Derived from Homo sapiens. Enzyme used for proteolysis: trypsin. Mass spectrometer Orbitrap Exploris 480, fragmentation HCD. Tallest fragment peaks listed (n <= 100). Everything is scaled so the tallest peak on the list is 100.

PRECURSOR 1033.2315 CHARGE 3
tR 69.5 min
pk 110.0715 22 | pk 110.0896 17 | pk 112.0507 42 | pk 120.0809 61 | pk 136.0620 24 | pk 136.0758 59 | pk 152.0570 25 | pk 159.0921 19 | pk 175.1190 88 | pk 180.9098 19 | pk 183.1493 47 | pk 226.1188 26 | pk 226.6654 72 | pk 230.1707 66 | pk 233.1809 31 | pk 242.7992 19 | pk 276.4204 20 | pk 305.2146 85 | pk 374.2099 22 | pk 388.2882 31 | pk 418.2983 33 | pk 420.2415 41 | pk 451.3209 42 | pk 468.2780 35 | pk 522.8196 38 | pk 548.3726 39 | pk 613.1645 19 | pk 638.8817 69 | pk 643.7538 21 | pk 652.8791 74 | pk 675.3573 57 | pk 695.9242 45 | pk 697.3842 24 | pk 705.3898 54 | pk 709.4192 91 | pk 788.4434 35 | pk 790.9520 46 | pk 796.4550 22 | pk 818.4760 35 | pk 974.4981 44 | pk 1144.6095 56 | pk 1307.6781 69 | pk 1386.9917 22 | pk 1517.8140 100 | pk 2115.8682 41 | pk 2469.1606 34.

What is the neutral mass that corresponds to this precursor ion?
3096.673 Da, calculated as (m/z − 1.00728) × 3.

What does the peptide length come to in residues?
Length: 22 residues.

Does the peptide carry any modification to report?
The answer is yes: a TMTpro tag on the N-terminus and a TMTpro tag on K3.

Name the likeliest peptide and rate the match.
(+304.21)-YGK(+304.21)SPYLYPLYGLGELPQGFAR
How sure: 0.99

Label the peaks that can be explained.
120.0809 → Imm-F
136.0758 → Imm-Y
175.1190 → y1
226.1188 → internal PQ
305.2146 → intact tag
374.2099 → internal PYL
468.2780 → b1
522.8196 → b4++
652.8791 → b6++
675.3573 → y6
709.4192 → b7++
788.4434 → y7
790.9520 → b8++
974.4981 → y9
1144.6095 → y11
1307.6781 → y12
1517.8140 → y14

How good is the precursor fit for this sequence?
m/z calculated: 1033.2384. Resulting error: -6.7 ppm.